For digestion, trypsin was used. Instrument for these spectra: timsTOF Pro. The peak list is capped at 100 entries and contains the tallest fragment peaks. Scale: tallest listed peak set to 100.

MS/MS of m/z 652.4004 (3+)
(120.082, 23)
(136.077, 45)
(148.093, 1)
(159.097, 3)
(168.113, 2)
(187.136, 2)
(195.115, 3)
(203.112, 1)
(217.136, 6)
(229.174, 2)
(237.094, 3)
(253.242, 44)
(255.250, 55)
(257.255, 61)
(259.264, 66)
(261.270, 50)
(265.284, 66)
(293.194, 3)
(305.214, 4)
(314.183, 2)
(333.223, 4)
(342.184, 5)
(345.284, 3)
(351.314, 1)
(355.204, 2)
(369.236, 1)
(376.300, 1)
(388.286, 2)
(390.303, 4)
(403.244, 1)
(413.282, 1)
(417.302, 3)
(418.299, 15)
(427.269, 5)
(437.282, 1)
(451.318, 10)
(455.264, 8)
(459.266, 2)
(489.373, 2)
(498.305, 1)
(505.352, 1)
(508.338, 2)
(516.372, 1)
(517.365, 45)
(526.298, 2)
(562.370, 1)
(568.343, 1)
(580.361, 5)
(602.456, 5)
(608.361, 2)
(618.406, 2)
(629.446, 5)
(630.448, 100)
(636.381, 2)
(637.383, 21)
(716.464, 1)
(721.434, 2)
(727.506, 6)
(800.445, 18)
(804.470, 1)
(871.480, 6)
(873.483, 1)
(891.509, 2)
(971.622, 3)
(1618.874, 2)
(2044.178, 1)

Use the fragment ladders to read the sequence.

With a charge of 3+, the precursor at m/z 652.4004 amounts to 1954.179 Da as a neutral molecule.

The y ladder begins at 19.018 (water plus a proton) and is read from the C-terminus:
y1 451.318: +432.300 = K(+304.21)
y2 580.361: +129.043 = E
y3 637.383: +57.022 = G
y4 800.445: +163.062 = Y
y5 871.480: +71.035 = A
Mass difference, last y ion to MH+: 1083.71 = an unread stretch

b series, read from the N-terminus, beginning at a proton (1.007):
b1 418.299: +417.292 = L/I with the terminal +304.21
b2 517.365: +99.066 = V
b3 630.448: +113.083 = L/I
b4 727.506: +97.058 = P
b6 971.622: +244.116 = a gap, perhaps F + P, or L/I + M

Across the two ladders, b 971.622 to the complement of y 871.480: 113.09 = L/I

So far the sequence reads (+304.21)-LVLP[244.116]LAYGEK(+304.21), with masses in place of the unread parts. Read L as L or I.

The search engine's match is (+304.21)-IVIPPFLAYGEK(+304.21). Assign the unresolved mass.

244.116 = PF (calculated 244.121)
The peptide's calculated mass is 1954.179 Da.

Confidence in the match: confident
Identified fragments:
630.448  b3
136.077  immonium Y
517.365  b2
120.082  immonium F
637.383  y3
800.445  y4
418.299  b1
451.318  y1
455.264  internal-IPPF
871.480  y5
727.506  b4
580.361  y2
602.456  a3
305.214  intact tag
390.303  a1
971.622  b6
489.373  a2
526.298  internal-PPFLA